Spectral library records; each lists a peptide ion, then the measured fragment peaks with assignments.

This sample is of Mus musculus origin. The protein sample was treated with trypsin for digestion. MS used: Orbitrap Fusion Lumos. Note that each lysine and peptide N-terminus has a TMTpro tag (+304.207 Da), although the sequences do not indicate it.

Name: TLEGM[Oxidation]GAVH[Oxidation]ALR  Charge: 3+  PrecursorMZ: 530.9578
110.071=38 imm(H)
113.386=6
113.456=6
117.067=7
119.065=6
119.776=6
136.050=9
175.118=41 y_1
178.299=10
205.064=13
207.088=11
230.170=21
235.118=12
245.124=13
247.645=25
255.349=9
280.055=10
288.203=13 y_2
303.339=9
305.214=29 cleaved tag
316.162=9
321.209=47
321.227=9
323.224=39
324.697=13
336.402=9
359.240=73 y_3
385.219=50
388.288=11
403.193=22
406.262=42 b_1
415.680=9
417.721=13
423.237=26
426.726=21
433.309=27
439.755=19
444.758=12
451.319=35
458.756=12
471.375=10
494.283=100 y_4-H2O
498.818=11
501.335=10 b_2-H2O
509.315=16
512.292=30 y_4
519.346=39 b_2
521.790=15
593.350=18
611.359=17 y_5
648.387=31 b_3
687.395=13 b_4-H2O
689.547=10
705.409=88 b_4
739.419=29 y_7
788.450=13 b_5-CH4SO
842.494=10
916.503=15 b_7-CH4SO
980.506=13 b_7
996.552=14
1002.455=11
1060.642=53
Probability correct: 0.90